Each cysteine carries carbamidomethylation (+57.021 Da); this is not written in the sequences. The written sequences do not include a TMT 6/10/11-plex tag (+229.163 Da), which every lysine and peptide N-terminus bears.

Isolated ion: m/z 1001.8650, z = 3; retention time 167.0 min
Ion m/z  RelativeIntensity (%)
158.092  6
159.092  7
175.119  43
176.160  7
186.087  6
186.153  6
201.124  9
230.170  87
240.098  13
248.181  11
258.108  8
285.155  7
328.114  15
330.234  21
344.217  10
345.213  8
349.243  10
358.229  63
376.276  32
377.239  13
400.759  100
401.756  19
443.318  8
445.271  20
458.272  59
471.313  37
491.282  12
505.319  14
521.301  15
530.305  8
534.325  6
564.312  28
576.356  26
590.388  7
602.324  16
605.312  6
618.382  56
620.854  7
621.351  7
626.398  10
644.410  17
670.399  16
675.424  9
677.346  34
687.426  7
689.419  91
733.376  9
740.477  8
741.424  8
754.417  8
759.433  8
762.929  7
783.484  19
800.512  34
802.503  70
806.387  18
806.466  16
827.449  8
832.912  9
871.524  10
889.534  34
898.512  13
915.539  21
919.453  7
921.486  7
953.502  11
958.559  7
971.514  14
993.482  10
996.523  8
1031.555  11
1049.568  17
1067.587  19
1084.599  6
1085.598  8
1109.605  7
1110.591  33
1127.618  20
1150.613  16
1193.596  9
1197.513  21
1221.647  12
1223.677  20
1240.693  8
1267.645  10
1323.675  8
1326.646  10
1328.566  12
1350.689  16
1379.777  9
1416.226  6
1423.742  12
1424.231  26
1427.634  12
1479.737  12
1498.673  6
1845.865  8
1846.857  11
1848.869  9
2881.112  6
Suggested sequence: QLFALSCTAEEQGVLPDDLSGVIRR (confident, 99%)
PTMs: only the fixed ones | Chemical formula: C127[13C]4H216N35[15N]O42S | Calculated monoisotopic mass: 3002.5698 Da | Matched intensity: 63% | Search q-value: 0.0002 | From protein: Guanine nucleotide-binding protein G(i) subunit alpha-2 (GNAI2, P04899) | Location: 106-130 | Neutral mass: 3002.573 Da | Residues whose order the peaks leave open: Q12-V14, P16-D17, S20-R24
Fragment matches:
400.759: y7^2
689.419: b4
230.170: cleaved tag
802.503: b5
358.229: b1
458.272: y8^2
618.382: b3
175.119: y1
471.313: b2
800.512: y7
889.534: b6
1110.591: y10-NH3
564.312: y10^2
915.539: y8
330.234: a1
1127.618: y10
1223.677: y11-NH3
783.484: y7-NH3
1049.568: b7
1150.613: b8
1350.689: b10
328.114: internal PDD
898.512: y8-NH3
240.098: internal EQ-H2O
1221.647: b9
1479.737: b11
1031.555: b7-H2O
344.217: y6^2
871.524: b6-H2O
201.124: internal LS
1193.596: y22^2
754.417: y14-NH3^2
258.108: internal EQ
1240.693: y11
443.318: a2
827.449: y15^2
1323.675: y24^2
621.351: y11^2+i
590.388: a3
762.929: y14^2
620.854: y11^2
1109.605: y10-H2O
687.426: y6
285.155: internal QGV
158.092: y1-NH3
186.087: internal QG

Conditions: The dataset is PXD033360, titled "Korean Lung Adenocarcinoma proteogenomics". The analysed material came from Homo sapiens. Experimental condition: material: lung tissue; clinical group: never-smoker lung adenocarcinoma without EGFR or ALK alteration; extract: tryptic peptides, high-pH reversed-phase fraction, global proteome; fraction: 1. Proteolytic enzyme: trypsin. Measured on Q Exactive (HCD).